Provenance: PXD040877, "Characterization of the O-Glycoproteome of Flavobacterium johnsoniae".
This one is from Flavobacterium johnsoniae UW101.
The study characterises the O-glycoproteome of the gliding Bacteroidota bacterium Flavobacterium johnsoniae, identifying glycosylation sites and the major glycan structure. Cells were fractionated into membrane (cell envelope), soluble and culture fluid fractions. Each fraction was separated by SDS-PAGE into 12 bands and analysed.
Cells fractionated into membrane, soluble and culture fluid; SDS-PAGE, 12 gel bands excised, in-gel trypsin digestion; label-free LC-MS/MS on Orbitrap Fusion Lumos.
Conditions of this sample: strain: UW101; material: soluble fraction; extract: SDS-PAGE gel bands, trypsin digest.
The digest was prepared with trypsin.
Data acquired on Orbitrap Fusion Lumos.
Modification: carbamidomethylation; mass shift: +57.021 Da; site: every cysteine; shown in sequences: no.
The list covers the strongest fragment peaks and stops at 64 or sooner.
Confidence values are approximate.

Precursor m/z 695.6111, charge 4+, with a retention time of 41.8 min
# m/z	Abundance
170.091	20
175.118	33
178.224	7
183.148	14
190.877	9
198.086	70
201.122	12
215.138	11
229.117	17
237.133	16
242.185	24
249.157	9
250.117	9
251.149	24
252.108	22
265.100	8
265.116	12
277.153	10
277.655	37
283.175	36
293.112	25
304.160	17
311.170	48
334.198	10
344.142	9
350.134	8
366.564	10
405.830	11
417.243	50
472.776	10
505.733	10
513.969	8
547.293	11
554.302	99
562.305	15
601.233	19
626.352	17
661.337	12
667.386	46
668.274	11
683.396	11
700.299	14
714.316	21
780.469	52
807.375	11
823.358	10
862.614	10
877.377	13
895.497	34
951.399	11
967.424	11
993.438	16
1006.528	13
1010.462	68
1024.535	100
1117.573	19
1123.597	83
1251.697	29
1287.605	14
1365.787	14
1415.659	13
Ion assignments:
m/z 170.091: a2+
m/z 175.118: y1+
m/z 198.086: b2+
m/z 201.122: DL-CO internal
m/z 229.117: DL internal
m/z 237.133: VH internal
m/z 242.185: LK internal
m/z 249.157: LY-CO internal
m/z 251.149: LH internal
m/z 252.108: HN internal
m/z 265.116: YE-CO internal
m/z 277.153: LY internal
m/z 277.655: y4++
m/z 283.175: a3+
m/z 293.112: YE internal
m/z 304.160: y2+
m/z 311.170: b3+
m/z 334.198: y5++
m/z 344.142: VED internal
m/z 350.134: YAD internal
m/z 417.243: y3+
m/z 505.733: b9++
m/z 547.293: b5+
m/z 554.302: y4+
m/z 562.305: y9++
m/z 626.352: y10++
m/z 661.337: b6+
m/z 667.386: y5+
m/z 780.469: y6+
m/z 807.375: b7-NH3+
m/z 895.497: y7+
m/z 993.438: b9-NH3+
m/z 1006.528: y8-H2O+
m/z 1010.462: b9+
m/z 1024.535: y8+
m/z 1123.597: y9+
m/z 1251.697: y10+
m/z 1415.659: b12+
Top hit: [+26.0157]-NGLVHNYADLYELKVEDILHLER - fairly confident
Modifications: an acetaldehyde adduct on the N-terminus
Monoisotopic mass: 2778.4341 Da
Precursor mass error: -6.8 ppm
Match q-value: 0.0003
From protein: DNA ligase (ligA, A5FE87)
Order taken from the database: N1-G2, V4-H5, Y7-D9, L10-E12